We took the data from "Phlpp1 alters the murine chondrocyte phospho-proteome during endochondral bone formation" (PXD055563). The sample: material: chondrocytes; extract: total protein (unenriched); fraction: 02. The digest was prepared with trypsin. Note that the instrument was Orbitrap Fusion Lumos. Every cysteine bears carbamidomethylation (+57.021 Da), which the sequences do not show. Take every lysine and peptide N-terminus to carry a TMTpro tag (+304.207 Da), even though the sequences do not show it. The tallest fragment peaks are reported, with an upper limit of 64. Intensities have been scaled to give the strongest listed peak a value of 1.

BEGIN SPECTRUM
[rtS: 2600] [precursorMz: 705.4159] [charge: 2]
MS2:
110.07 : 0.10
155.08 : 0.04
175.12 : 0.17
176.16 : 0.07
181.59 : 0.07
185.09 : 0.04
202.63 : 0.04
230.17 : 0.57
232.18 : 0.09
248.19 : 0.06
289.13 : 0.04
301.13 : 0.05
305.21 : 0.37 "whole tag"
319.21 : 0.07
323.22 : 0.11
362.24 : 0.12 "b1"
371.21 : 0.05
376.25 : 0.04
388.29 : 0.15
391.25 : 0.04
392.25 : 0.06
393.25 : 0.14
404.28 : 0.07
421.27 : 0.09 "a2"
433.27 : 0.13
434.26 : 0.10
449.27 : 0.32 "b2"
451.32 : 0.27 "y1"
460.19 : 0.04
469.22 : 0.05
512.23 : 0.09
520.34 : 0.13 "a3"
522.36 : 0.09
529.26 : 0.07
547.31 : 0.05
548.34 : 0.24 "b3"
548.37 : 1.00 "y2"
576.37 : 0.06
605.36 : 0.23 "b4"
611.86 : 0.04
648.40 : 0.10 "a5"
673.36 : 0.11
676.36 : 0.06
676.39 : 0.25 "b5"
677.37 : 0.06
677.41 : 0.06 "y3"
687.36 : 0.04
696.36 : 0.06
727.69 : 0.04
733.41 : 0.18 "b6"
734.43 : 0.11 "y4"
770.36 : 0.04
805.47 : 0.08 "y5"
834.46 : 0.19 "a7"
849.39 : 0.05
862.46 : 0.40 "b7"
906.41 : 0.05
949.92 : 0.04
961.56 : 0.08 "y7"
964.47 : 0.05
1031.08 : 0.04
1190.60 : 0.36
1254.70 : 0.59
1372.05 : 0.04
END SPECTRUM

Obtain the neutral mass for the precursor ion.
1408.817 Da; that is (m/z − 1.00728) times 2.

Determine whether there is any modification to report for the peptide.
No reportable modification.

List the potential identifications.
GSVGAGEPK
Confidence: 0.99

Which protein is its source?
Transthyretin (TTR, O46375, Bos taurus), residues 21 to 29.

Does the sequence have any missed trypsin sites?
None.

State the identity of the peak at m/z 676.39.
Ion: b5. m/z: 676.39. Corresponds to the first 5 residues (GSVGA), charge 1+.

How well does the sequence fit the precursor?
The mass error is +0.1 ppm, as the calculated m/z is 705.4158.